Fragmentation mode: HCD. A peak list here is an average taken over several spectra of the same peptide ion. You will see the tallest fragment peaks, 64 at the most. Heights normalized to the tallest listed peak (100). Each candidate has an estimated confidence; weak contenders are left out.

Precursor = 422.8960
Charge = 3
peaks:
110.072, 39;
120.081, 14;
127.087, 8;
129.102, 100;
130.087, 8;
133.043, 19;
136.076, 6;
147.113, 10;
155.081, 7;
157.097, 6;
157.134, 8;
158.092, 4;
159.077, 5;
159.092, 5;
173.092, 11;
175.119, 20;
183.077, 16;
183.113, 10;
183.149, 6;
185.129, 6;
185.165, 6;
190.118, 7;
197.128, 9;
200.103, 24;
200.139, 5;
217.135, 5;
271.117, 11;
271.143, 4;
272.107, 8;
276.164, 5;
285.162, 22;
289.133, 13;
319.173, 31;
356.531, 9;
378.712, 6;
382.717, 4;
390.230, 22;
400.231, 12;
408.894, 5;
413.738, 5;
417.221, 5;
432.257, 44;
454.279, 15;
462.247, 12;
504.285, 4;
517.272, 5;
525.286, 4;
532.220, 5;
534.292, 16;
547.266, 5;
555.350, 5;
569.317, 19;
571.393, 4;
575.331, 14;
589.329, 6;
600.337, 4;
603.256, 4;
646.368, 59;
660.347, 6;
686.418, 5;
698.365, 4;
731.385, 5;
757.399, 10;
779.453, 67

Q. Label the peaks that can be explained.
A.
y1 +R 175.119
y3 +GS 319.173
y4 +L 432.257
y5 +H 569.317
y5^2 285.162
y7 +PL 779.453
y7^2 390.230
y8^2 +K 454.279
y9^2 +C[Carbamidomethyl] 534.292
y9^3 356.531
b2 +[Carbamyl]-GV 200.103
b6 698.365
y1-17 158.092
y9-18^2 525.286
p-17^3 417.221
int C[Carbamidomethyl]K 289.133
immonium H 110.072
immonium C(cam) 133.043

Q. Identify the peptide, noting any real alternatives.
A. [Carbamyl]-GVC[Carbamidomethyl]KPLHLGSR (0.99)